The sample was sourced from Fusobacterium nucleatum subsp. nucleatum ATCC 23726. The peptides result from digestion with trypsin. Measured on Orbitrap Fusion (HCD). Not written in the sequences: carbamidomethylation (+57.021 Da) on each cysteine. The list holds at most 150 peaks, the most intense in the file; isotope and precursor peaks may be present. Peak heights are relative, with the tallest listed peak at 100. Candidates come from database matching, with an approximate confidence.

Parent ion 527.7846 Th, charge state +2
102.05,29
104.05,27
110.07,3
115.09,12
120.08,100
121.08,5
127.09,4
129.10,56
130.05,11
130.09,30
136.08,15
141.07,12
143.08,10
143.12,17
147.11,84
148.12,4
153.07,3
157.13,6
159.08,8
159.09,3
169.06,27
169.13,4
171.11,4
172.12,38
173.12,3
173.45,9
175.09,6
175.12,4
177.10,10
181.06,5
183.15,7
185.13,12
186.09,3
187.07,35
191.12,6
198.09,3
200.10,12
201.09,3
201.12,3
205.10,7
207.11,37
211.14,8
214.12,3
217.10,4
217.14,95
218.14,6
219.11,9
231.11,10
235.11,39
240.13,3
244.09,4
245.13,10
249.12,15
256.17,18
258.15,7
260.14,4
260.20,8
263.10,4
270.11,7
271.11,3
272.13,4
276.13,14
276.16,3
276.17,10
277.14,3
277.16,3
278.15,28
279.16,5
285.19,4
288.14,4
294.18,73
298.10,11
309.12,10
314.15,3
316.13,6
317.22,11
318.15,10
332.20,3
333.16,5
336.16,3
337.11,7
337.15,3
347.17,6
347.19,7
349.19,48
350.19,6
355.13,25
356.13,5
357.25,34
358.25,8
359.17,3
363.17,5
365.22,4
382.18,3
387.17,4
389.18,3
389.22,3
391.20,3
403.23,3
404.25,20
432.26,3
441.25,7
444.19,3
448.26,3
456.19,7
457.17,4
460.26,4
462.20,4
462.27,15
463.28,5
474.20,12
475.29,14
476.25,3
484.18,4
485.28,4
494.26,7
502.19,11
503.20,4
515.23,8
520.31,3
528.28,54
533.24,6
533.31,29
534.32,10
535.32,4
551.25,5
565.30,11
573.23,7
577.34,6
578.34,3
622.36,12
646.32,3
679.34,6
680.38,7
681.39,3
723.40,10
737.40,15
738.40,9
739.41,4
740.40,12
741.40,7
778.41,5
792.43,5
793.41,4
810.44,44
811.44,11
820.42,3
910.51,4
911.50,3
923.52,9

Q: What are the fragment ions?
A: [(147.11, "y1 +K"), (260.20, "y2 +I"), (317.22, "y3 +G"), (404.25, "y4 +S"), (475.29, "y5 +A"), (622.36, "y6 +F"), (723.40, "y7 +T"), (810.44, "y8 +S"), (923.52, "y9 +L"), (245.13, "b2 +ML"), (129.10, "y1-H2O"), (130.09, "y1-NH3"), (792.43, "y8-H2O"), (793.41, "y8-NH3"), (314.15, "b3-H2O"), (217.14, "a2"), (240.13, "int SGI-H2O"), (258.15, "int SGI"), (318.15, "int STF-H2O"), (336.16, "int STF"), (363.17, "int FASG"), (104.05, "M immonium"), (120.08, "F immonium"), (121.08, "F immonium iso1"), (148.12, "y1 iso1"), (218.14, "a2 iso1"), (811.44, "y8 iso1")]

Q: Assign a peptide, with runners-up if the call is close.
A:
* MLSTFASGIK (prob. 0.99)
Probable co-eluting peptide: EGEGFAIAMK (2+, m/z 526.76): b2 187.07, y2 278.15, y3 349.19, y4 462.27, y5 533.31, y6 680.38, y7 737.40